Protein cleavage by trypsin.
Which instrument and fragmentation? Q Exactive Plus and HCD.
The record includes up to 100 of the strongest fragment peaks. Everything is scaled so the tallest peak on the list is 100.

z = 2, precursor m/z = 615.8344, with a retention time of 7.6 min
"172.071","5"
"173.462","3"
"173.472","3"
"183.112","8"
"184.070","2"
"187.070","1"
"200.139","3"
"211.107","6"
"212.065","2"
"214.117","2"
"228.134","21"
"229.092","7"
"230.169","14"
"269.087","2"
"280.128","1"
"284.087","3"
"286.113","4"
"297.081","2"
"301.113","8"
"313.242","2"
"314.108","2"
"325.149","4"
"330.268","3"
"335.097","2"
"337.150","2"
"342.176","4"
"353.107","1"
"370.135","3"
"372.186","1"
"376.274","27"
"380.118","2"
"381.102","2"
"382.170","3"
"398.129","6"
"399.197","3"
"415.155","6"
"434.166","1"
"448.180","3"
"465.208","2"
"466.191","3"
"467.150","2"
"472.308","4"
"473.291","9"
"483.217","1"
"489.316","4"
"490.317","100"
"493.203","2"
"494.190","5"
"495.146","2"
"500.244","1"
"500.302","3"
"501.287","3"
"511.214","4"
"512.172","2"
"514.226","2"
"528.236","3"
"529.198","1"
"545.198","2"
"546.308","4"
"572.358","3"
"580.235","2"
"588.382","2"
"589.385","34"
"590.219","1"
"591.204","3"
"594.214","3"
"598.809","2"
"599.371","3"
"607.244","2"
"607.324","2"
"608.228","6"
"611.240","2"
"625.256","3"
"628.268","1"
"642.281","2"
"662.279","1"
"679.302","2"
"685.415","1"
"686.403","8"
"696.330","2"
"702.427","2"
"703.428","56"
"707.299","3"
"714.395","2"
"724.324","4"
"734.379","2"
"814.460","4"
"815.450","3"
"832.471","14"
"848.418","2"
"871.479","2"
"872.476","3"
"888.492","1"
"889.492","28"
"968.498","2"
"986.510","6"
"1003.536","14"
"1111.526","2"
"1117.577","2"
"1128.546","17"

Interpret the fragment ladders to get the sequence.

The neutral mass calculated from the precursor m/z 615.8344 and charge 2+ is 1229.654 Da.

y ions, from the C-terminus, starting at water plus a proton (19.018):
y1 376.274: +357.256 = K(+229.16)
y2 490.317: +114.043 = N
y3 589.385: +99.068 = V
y4 703.428: +114.043 = N
y5 832.471: +129.043 = E
y6 889.492: +57.021 = G
y7 1003.536: +114.044 = N
y8 1117.577: +114.041 = N
Difference between MH+ and the last y ion: 113.08 = L/I

Starting from a proton (1.007), the b series reads from the N-terminus:
b2 228.134: +227.127 = perhaps A + R, or L/I + N, or Q + V (order unknown)
b3 342.176: +114.042 = N
b4 399.197: +57.021 = G
b5 528.236: +129.039 = E
b6 642.281: +114.045 = N
MH+ - H2O - last b ion: 570.37 = an unresolved gap

So the match is LNNGENVNK[TMT6plex], and its mass works out to 1229.657 Da. The ladders do not distinguish L from I.

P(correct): 0.99
Assigned peaks: 376.27 = y1; 490.32 = y2; 589.39 = y3; 703.43 = y4; 832.47 = y5; 889.49 = y6; 1003.54 = y7; 1117.58 = y8; 228.13 = b2; 342.18 = b3; 399.20 = b4; 528.24 = b5; 642.28 = b6; 472.31 = y2-H2O; 473.29 = y2-NH3; 572.36 = y3-NH3; 685.42 = y4-H2O; 686.40 = y4-NH3; 814.46 = y5-H2O; 815.45 = y5-NH3; 871.48 = y6-H2O; 986.51 = y7-NH3; 211.11 = b2-NH3; 325.15 = b3-NH3; 382.17 = b4-NH3; 511.21 = b5-NH3; 625.26 = b6-NH3; 724.32 = b7-NH3; 200.14 = a2; 500.24 = a5; 607.32 = p-NH3 2+; 172.07 = int NG; 187.07 = int GE; 214.12 = int NV; 229.09 = int NN; 286.11 = int NNG; 301.11 = int NGE; 415.16 = int NNGE; 230.17 = cleaved tag